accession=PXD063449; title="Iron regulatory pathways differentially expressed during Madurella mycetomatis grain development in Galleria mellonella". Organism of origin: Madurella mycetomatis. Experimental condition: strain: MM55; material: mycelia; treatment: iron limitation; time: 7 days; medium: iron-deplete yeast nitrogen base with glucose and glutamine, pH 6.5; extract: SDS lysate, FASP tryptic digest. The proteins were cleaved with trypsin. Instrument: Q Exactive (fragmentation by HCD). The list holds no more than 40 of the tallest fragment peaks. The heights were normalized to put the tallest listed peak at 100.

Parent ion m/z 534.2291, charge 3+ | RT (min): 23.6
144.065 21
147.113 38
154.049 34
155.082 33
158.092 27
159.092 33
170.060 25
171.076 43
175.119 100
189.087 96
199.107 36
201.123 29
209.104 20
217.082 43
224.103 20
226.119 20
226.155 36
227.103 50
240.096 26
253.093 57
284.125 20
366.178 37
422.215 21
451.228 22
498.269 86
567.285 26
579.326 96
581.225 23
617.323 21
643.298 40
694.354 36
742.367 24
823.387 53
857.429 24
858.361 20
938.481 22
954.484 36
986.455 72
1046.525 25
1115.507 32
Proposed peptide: SEDGPEYEDFREK
Probability correct: 99%
Formula: C68H97N17O28
Error: -2.1 ppm
Cleavages seen: 7 of 12
Species: Madurella mycetomatis
Neutral mass: 1599.665 Da
Specificity: one end was not made by the enzyme
Identified fragments: [(147.113, "y1+"), (189.087, "a2+"), (217.082, "b2+"), (284.125, "GPE internal"), (579.326, "y4+"), (694.354, "y5+"), (823.387, "y6+"), (986.455, "y7+"), (1115.507, "y8+")]